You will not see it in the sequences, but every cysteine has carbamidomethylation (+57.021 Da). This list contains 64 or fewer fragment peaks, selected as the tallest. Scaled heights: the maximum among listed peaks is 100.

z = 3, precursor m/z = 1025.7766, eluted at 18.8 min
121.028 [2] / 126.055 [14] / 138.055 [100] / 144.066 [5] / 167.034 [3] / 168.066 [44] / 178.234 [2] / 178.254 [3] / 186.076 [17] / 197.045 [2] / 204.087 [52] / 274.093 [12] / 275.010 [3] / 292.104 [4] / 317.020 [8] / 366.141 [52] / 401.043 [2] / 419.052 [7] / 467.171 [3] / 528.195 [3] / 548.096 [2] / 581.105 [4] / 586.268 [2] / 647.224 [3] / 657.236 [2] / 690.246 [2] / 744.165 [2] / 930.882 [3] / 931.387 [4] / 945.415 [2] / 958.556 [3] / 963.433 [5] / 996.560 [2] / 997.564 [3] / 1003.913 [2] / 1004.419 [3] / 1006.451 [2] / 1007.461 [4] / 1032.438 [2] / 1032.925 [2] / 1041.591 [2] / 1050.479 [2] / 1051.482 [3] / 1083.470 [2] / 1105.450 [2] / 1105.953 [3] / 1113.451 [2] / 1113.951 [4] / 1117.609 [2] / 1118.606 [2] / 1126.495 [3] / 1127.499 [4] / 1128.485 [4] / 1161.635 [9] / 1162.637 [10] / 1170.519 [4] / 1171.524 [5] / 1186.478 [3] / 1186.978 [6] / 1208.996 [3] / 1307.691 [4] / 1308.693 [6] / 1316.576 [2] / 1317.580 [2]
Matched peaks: no assignments
Potential peptides: no confident match
Observed mass: 3074.308 Da

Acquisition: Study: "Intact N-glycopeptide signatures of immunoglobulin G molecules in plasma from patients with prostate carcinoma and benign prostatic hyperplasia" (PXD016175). The sample was taken from Homo sapiens. Sample details: material: blood plasma, purified IgG; clinical group: prostate carcinoma; extract: HILIC N-glycopeptide enrichment. Protease used: trypsin. Which instrument and fragmentation? Orbitrap Fusion Lumos and HCD.